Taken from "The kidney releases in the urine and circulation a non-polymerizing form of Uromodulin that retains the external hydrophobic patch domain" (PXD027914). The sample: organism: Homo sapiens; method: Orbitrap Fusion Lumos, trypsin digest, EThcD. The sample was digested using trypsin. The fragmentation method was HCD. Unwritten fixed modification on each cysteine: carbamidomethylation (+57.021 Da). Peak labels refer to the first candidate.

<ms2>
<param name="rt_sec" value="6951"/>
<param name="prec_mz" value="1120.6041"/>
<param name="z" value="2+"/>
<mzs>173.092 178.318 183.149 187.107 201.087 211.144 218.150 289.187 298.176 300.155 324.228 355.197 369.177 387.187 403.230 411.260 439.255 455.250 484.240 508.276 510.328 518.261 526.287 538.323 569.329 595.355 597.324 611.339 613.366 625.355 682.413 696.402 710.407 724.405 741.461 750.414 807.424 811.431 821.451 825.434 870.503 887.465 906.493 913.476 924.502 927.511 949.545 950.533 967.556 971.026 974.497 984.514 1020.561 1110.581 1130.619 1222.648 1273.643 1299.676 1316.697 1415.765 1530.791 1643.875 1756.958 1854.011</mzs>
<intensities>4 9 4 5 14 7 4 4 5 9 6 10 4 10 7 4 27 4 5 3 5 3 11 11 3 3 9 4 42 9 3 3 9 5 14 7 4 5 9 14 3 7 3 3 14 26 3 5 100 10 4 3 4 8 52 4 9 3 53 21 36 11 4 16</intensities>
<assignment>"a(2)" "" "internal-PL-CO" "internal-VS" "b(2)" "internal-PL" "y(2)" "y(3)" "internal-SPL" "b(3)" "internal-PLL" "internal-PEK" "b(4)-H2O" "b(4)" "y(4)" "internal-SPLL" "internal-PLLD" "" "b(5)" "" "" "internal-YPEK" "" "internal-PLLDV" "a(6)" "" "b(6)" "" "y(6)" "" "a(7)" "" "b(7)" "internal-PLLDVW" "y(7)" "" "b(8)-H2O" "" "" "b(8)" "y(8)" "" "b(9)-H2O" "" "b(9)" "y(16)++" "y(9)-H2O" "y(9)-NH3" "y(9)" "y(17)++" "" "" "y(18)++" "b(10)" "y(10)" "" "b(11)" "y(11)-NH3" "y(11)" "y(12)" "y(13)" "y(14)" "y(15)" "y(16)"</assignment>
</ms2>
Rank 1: AEVSPLLDVWYPEKPINAAK, very strong, 99%
Modified residues: none | Chemical formula: C105H162N24O30 | Theoretical neutral mass: 2239.1889 Da | Backbone bonds with an ion: 16 of 19 | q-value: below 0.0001 | Observed mass: 2239.194 Da